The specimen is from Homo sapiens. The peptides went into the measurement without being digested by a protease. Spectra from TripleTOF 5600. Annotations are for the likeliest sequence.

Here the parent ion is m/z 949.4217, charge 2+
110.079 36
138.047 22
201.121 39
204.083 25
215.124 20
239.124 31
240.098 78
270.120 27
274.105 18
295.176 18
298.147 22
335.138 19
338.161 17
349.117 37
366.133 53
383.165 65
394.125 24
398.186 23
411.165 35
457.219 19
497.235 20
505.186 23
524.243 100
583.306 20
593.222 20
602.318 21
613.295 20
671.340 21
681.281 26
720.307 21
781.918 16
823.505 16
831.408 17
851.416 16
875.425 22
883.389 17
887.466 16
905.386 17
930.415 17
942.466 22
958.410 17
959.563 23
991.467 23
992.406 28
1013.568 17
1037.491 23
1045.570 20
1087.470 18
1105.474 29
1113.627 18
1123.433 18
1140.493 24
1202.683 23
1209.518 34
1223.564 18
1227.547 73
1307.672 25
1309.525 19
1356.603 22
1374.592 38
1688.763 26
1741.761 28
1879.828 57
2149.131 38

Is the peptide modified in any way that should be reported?
Yes, the peptide bears cyclisation to pyroglutamate on the N-terminus.

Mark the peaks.
240.098  b2
270.120  y2
383.165  a4
411.165  b4
524.243  b5
883.389  b16^2
1037.491  y9
1140.493  y10
1209.518  y11-18
1227.547  y11
1356.603  y12-18
1374.592  y12

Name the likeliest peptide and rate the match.
- [Gln->pyro-Glu]-QQGNIFSCSVMHEALHN, 0.99

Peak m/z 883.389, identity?
That peak, m/z 883.389, is b16^2: the first 16 residues (QQGNIFSCSVMHEALH), charge 2+.

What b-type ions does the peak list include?
b2, b4, b5 and b16.